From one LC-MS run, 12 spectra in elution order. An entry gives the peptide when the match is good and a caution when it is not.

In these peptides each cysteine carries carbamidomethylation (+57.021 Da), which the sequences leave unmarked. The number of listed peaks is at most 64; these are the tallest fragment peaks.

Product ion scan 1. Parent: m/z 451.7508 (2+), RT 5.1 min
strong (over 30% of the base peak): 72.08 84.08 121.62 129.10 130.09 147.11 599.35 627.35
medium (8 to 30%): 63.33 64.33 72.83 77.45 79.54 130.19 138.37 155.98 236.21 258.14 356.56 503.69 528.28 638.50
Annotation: y_1 147.11, b_5 528.28, b_6 627.35, y_1-H2O 129.10, y_1-NH3 130.09, y_2-H2O 258.14, a_6 599.35, immonium V 72.08, immonium K-NH3 84.08
Suggested sequence: KAQAEVEK (75%)

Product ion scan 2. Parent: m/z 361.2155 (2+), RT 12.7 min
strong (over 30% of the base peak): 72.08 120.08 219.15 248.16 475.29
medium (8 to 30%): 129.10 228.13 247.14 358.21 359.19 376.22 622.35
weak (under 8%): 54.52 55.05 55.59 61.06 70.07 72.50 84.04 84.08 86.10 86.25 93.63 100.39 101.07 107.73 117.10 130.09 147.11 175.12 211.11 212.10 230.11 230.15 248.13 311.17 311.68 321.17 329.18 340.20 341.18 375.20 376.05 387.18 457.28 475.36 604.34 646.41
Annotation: y_1 147.11, y_5 475.29, y_6 622.35, y_6 2+ 311.68, b_2 247.14, y_1-H2O 129.10, y_1-NH3 130.09, y_5-H2O 457.28, y_6-H2O 604.34, a_2 219.15, int LASG 329.18, immonium V 72.08, immonium K-NH3 84.08, immonium L/I 86.10, immonium F 120.08
Suggested sequence: VFLASGK (25%)

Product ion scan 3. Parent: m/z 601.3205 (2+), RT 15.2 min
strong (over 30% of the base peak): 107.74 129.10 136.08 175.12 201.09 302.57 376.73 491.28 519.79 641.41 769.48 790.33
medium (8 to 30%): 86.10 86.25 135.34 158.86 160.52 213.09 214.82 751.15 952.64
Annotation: none
Suggested sequence: unassigned

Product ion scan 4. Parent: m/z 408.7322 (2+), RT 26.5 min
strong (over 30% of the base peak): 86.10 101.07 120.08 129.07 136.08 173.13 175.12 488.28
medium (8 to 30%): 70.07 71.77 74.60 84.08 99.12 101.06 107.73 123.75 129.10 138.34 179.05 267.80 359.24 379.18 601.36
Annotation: y_1 175.12, y_3 359.24, y_4 488.28, y_5 601.36, b_2 129.07, a_2 101.07, immonium L/I 86.10
Suggested sequence: GASLEALR (90%)

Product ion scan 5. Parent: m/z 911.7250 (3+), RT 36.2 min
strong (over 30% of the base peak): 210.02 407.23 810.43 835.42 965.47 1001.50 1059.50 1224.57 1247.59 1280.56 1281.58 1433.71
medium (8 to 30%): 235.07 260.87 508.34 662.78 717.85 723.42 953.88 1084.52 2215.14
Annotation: none
Suggested sequence: unknown

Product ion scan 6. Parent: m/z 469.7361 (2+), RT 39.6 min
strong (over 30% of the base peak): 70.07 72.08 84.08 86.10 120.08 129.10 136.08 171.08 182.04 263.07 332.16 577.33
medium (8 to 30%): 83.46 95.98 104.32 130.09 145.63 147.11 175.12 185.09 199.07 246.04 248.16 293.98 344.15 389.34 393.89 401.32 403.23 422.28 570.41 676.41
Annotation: y_1 147.11, y_5 577.33, y_6 676.41, b_2 263.07, y_1-H2O 129.10, y_1-NH3 130.09, b_2-CH4SO 199.07, int PSF 332.16, immonium P 70.07, immonium V 72.08, immonium K-NH3 84.08, immonium F 120.08
Suggested sequence: DM(+15.99)VPSFVK (65%)

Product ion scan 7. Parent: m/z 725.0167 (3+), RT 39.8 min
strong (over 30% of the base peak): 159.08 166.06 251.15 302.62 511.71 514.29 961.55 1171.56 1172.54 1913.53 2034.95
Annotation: y_11 1171.56, b_2 159.08
Suggested sequence: TGASSIEDLQNDTSASAQHLK (60%)

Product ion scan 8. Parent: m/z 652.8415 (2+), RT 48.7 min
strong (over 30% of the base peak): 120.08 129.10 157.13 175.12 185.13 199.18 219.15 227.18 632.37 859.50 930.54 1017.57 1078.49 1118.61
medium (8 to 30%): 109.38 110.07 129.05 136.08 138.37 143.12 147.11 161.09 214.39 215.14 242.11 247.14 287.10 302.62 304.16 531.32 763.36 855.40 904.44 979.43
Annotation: y_1 147.11, y_6 763.36, y_8 979.43, y_9 1078.49, b_2 227.18, y_1-H2O 129.10, a_2 199.18
Suggested sequence: IIVTDMDQIEK (90%)
Likely co-fragmented peptide: AITSANITSLGVR (2+), giving y_1 175.12, b_2 185.13, y_5 531.32, y_6 632.37, y_8 859.50, y_9 930.54, y_10 1017.57, y_11 1118.61

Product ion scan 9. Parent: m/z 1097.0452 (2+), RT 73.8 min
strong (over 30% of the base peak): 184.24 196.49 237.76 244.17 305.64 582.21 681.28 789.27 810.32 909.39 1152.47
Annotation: y_2 244.17, b_5 582.21, b_6 681.28, b_7 810.32, b_8 909.39, b_10 1152.47
Suggested sequence: (+42.01)-SEHGEVEVENPAAAFQVLPK (90%)

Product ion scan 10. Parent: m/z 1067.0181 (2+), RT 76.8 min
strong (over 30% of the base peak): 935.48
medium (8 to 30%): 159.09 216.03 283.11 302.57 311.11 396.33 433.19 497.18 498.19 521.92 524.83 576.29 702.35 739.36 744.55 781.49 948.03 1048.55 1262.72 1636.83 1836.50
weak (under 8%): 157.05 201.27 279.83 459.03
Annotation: y_5 576.29, y_6 739.36, y_8 935.48, y_9 1048.55, y_11 1262.72, y_15 1636.83, b_2 311.11, b_3 497.18, a_2 283.11, int PVYQDV 702.35, immonium W 159.09
Suggested sequence: M(+15.99)YWGTSETLLPVYQDVSK (90%)

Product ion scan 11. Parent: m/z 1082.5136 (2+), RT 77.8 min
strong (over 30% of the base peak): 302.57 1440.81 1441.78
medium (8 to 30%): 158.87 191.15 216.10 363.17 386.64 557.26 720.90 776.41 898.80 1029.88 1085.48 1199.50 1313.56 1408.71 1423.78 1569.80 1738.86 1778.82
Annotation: none
Suggested sequence: unknown

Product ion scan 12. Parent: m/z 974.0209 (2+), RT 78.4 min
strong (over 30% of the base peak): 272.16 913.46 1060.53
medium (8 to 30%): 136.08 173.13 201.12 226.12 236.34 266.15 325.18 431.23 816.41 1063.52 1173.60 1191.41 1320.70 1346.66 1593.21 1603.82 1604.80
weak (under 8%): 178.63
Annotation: none
Suggested sequence: no reliable match

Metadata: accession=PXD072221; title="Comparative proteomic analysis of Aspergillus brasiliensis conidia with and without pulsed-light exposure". The material is from Aspergillus brasiliensis CBS 101740. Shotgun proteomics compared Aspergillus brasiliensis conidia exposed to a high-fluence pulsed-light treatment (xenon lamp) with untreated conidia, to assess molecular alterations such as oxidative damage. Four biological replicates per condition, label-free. Recorded for this sample: strain: CBS 101740; material: conidia; treatment: pulsed light; dose: 1.24 J/cm2. Proteolysis was carried out with trypsin. Which instrument? Q Exactive HF.